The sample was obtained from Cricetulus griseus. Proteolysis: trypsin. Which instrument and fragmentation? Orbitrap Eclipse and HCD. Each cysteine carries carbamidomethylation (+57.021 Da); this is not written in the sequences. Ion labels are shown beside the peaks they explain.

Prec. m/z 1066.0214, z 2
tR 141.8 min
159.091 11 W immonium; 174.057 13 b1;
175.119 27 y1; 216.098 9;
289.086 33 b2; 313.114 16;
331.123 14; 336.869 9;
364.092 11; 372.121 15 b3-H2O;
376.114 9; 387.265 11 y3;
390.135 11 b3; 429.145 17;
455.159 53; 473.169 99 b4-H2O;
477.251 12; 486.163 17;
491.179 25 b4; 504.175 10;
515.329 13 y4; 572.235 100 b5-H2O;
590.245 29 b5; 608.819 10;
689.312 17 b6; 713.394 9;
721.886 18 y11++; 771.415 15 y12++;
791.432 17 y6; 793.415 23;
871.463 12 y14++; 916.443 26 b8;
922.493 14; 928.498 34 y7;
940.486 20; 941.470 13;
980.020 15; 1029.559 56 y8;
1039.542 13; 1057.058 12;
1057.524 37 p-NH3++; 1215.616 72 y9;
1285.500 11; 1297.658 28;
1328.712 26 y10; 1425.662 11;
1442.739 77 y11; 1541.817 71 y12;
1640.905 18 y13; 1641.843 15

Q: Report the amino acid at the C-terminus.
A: R (arginine).

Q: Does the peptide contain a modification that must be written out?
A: Yes, the peptide is modified: acetylation on the N-terminus.

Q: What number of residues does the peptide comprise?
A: It contains 17 residues.

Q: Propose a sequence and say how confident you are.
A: [Acetyl]-MDTTVVNLWTHFEQLVR
Confidence: 0.90
Lower-ranked matches: none found

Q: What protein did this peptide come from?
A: Rac GTPase-activating protein 1 (Racgap1, G3HX62), residues 1 to 17.

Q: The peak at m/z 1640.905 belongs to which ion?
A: m/z 1640.905 is due to y13, that is, the last 13 residues (VVNLWTHFEQLVR), charge 1+.

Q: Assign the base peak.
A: The ion at m/z 572.235 is b5-H2O, corresponding to the first 5 residues (MDTTV), charge 1+ after loss of water.